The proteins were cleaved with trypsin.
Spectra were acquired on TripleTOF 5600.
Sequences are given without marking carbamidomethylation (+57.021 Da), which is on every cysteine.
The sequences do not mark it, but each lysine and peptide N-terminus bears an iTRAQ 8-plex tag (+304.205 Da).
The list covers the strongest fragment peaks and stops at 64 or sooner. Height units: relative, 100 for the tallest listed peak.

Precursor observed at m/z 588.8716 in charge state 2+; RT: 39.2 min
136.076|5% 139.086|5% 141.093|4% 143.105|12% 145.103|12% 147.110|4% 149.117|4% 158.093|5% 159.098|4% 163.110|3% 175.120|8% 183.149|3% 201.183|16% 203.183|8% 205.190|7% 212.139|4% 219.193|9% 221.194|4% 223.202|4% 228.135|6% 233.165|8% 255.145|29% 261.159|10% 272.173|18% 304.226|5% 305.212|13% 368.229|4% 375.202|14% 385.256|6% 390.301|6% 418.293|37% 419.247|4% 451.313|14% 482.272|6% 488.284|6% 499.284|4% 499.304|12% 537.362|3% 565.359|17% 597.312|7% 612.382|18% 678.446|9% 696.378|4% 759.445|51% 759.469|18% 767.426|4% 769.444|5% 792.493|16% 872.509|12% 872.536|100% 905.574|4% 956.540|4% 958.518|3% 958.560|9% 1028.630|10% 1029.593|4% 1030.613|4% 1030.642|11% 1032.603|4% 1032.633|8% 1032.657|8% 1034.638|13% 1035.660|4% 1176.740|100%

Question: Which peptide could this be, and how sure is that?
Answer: IFINLPR
Conf.: 99%
Next best: none

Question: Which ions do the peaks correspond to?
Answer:
y1	175.12
y2	272.17
y3	385.26
y4	499.30
y5	612.38
y6	759.45
b1	418.29
b2	565.36
b3	678.45
b4	792.49
b5	905.57
y1-NH3	158.09
y2-NH3	255.15
y3-NH3	368.23
y4-NH3	482.27
a1	390.30
a2	537.36
precursor	1176.74
int. FIN	375.20
int. FINL	488.28
whole tag	305.21